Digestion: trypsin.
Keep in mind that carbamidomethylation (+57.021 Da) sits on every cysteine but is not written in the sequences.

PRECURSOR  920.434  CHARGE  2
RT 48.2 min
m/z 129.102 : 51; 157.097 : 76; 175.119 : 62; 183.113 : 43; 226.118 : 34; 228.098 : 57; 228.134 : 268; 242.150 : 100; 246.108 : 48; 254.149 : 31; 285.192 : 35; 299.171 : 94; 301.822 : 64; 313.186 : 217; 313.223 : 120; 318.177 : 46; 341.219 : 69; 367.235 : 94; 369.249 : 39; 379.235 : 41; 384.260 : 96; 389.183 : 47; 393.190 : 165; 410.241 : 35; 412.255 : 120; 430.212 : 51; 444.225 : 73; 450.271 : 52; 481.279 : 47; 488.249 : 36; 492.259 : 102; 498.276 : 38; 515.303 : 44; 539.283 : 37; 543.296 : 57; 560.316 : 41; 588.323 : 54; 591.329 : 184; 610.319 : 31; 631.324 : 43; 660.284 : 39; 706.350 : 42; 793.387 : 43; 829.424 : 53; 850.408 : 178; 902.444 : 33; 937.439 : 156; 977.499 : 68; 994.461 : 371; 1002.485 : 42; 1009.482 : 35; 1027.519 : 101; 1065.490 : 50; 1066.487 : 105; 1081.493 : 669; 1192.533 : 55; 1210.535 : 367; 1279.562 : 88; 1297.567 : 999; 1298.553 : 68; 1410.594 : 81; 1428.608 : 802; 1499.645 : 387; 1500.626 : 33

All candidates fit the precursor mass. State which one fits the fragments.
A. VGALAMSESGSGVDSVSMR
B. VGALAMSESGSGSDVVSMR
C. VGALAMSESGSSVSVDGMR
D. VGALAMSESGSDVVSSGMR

Selected: B, VGALAMSESGSGSDVVSMR. Number of matched b and y ions: 17 for A, 19 for B, 14 for C and 14 for D.

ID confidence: 0.99
Peaks accounted for:
  175.119 y1
  393.190 y3
  492.259 y4
  591.329 y5
  706.350 y6
  793.387 y7
  850.408 y8
  937.439 y9
  994.461 y10
  1081.493 y11
  1210.535 y12
  1297.567 y13
  1428.608 y14
  1499.645 y15
  157.097 b2
  228.134 b3
  341.219 b4
  412.255 b5
  543.296 b6
  1192.533 y12-H2O
  1279.562 y13-H2O
  1410.594 y14-H2O
  129.102 a2
  313.223 a4
  384.260 a5
  515.303 a6
  242.150 internal-GAL
  313.186 internal-GALA
Probable co-eluting peptide: SSAVDEAIGAM(ox)TELEGKN (2+, m/z 919.43): b3 246.108, y3 318.177, b7 660.284, y10 1065.490